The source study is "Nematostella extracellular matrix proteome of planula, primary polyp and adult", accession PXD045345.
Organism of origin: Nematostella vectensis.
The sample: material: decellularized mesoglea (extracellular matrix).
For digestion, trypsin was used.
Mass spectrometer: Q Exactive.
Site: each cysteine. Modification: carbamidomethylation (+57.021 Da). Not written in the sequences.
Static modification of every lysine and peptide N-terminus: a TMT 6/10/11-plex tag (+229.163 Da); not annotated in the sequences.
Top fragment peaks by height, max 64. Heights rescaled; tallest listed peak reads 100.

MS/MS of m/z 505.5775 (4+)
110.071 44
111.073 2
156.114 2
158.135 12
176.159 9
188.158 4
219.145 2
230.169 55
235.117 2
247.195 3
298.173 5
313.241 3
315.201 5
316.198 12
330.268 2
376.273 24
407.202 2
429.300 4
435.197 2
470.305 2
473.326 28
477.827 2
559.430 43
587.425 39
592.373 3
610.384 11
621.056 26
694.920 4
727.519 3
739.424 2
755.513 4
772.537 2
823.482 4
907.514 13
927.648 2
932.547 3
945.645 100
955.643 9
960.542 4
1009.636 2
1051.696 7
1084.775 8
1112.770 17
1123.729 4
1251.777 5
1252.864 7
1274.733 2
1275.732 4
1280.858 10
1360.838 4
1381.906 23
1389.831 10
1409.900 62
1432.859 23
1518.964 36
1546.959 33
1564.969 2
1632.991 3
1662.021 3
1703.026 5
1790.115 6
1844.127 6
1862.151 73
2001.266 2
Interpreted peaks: 376.273 is y1; 473.326 is y2; 610.384 is y3; 739.424 is y4; 907.514 is y6; 1432.859 is y9; 587.425 is b1; 755.513 is b3; 1112.770 is b4; 1280.858 is b6; 1409.900 is b7; 1546.959 is b8; 592.373 is y3-18; 559.430 is a1; 727.519 is a3; 1084.775 is a4; 1252.864 is a6; 1381.906 is a7; 1518.964 is a8; 235.117 is int. HP; 429.300 is int. AK; 435.197 is int. PAEH; 823.482 is int. PAKPAE; 110.071 is H immonium; 230.169 is tag ion; 111.073 is H immonium M+1
Peptide: KPAKPAEHPK
Assignment confidence: 99%
Mass error: -0.2 ppm
Explained intensity: 59%
Bond coverage: 7 of 9